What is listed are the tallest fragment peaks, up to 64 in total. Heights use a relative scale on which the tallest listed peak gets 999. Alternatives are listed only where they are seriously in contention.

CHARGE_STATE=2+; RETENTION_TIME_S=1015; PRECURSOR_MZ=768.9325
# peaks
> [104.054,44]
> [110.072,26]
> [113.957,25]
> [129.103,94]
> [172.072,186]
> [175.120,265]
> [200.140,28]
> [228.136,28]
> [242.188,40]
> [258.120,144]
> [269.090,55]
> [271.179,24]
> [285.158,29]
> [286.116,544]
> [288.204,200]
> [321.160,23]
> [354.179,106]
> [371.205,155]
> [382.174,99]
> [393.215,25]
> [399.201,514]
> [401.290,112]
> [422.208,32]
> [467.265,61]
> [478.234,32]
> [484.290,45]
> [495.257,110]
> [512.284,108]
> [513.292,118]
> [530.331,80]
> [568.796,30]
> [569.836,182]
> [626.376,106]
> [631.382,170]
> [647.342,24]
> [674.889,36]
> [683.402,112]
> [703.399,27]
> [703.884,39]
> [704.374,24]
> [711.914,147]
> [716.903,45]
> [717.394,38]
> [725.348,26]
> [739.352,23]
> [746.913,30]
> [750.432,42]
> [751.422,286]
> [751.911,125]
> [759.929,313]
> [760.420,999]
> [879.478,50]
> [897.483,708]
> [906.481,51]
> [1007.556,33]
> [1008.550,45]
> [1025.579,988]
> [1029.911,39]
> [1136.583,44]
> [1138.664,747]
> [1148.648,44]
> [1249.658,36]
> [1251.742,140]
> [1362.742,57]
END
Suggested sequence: NGNIIKEHTEILR
Probability: 0.99
Next best: none close
Error: +5.5 ppm; Share of listed intensity explained: 90%; Bonds covered: 11 of 12; From protein: S-layer protein (TIGR01564 family) (MMP0569, Q6LZQ5); Location: 294-306; Order taken from the database: E7-H8
Fragment annotation:
* 110.072 = imm. H
* 172.072 = b2
* 175.120 = y1
* 200.140 = int NI-CO
* 228.136 = int NI
* 242.188 = int IK
* 258.120 = a3
* 269.090 = b3-NH3
* 271.179 = y2-NH3
* 285.158 = int GNI
* 286.116 = b3
* 288.204 = y2
* 371.205 = a4
* 382.174 = b4-NH3
* 399.201 = b4
* 401.290 = y3
* 484.290 = a5
* 495.257 = b5-NH3
* 512.284 = b5
* 513.292 = y8++
* 530.331 = y4
* 568.796 = b10++
* 569.836 = y9++
* 626.376 = y10++
* 631.382 = y5
* 674.889 = y11-NH3++
* 683.402 = y11++
* 703.399 = y12-NH3++
* 711.914 = y12++
* 750.432 = y6-H2O
* 751.422 = b7-H2O
* 759.929 = precursor-H2O++
* 760.420 = precursor-NH3++
* 879.478 = y7-H2O
* 897.483 = y7
* 906.481 = b8
* 1008.550 = y8-NH3
* 1025.579 = y8
* 1136.583 = b10
* 1138.664 = y9
* 1249.658 = b11
* 1251.742 = y10
* 1362.742 = b12

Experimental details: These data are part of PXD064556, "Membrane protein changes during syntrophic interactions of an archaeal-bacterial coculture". The study's record names Nitratidesulfovibrio vulgaris str. Hildenborough and Methanococcus maripaludis S2. The sample: material: whole cells; medium: CCMA medium, anaerobic, 37 °C; time: stationary phase. The digest was prepared with trypsin. Tandem mass spectra were obtained on Orbitrap Exploris 480 by means of HCD fragmentation.